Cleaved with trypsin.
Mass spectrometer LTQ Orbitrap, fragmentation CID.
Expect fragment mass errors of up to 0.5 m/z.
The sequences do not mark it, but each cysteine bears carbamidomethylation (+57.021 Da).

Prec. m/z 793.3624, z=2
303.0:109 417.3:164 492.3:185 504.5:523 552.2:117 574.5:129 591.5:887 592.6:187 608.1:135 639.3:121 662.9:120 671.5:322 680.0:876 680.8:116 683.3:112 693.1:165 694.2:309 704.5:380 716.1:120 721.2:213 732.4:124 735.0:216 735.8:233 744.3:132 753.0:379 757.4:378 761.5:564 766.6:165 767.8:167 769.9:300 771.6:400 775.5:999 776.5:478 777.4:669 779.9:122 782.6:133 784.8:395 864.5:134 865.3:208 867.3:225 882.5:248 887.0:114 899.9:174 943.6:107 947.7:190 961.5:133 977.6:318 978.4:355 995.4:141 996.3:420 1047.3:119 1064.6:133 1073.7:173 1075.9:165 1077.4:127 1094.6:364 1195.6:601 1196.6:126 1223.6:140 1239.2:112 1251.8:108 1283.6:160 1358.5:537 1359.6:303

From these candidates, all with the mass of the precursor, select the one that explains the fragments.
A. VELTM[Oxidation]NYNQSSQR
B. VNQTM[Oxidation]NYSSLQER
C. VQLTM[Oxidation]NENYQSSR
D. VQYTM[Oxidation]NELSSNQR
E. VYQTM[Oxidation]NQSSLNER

It's D: VQYTM[Oxidation]NELSSNQR. Tally of matched b and y ions: 8 for A, 5 for B, 3 for C, 17 for D and 8 for E.

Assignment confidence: 0.90
Annotation:
m/z 303.0: y2 +QR
m/z 417.3: y3 +N
m/z 504.5: y4 +S
m/z 591.5: y5 +S
m/z 704.5: y6 +L
m/z 947.7: y8 +NE
m/z 1094.6: y9 +M[Oxidation]
m/z 1195.6: y10 +T
m/z 1358.5: y11 +Y
m/z 680.0: y11++
m/z 492.3: b4
m/z 639.3: b5 +M[Oxidation]
m/z 882.5: b7 +NE
m/z 995.4: b8 +L
m/z 1283.6: b11 +SSN
m/z 864.5: b7-H2O
m/z 865.3: b7-NH3
m/z 977.6: b8-H2O
m/z 1064.6: b9-H2O
m/z 784.8: p-H2O++
m/z 592.6: y5 M+1
m/z 1196.6: y10 M+1
m/z 1359.6: y11 M+1